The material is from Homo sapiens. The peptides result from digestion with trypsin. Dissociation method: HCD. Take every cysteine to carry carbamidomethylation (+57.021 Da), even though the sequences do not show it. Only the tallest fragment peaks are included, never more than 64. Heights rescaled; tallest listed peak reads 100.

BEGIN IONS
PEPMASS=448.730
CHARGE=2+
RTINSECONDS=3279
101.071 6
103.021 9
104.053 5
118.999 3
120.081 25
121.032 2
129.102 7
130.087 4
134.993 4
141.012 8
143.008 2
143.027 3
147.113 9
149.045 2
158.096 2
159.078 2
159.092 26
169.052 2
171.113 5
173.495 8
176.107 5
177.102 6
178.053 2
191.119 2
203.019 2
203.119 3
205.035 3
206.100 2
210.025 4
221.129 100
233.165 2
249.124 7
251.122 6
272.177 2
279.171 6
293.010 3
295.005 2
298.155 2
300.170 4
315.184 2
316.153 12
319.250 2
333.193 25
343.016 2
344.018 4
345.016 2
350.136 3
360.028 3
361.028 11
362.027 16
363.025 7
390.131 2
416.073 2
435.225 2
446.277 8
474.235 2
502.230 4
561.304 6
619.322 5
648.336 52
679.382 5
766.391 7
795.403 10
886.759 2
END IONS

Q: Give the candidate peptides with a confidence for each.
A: TFSDLWK
Probability: 99%

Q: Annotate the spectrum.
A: 221.129 a2 | 648.336 y5 | 159.092 imm(W) | 333.193 y2 | 120.081 imm(F) | 316.153 int. SDL | 795.403 y6 | 147.113 y1 | 446.277 y3 | 249.124 b2 | 129.102 y1-18 | 561.304 y4 | 502.230 int. SDLW | 130.087 y1-17 | 300.170 int. LW | 350.136 int. FSD | 315.184 y2-18 | 272.177 int. LW-28

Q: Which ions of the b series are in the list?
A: b2.

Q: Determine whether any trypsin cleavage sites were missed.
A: None present.

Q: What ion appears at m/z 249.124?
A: Identity of m/z 249.124: b2 - the first 2 residues (TF), charge 1+.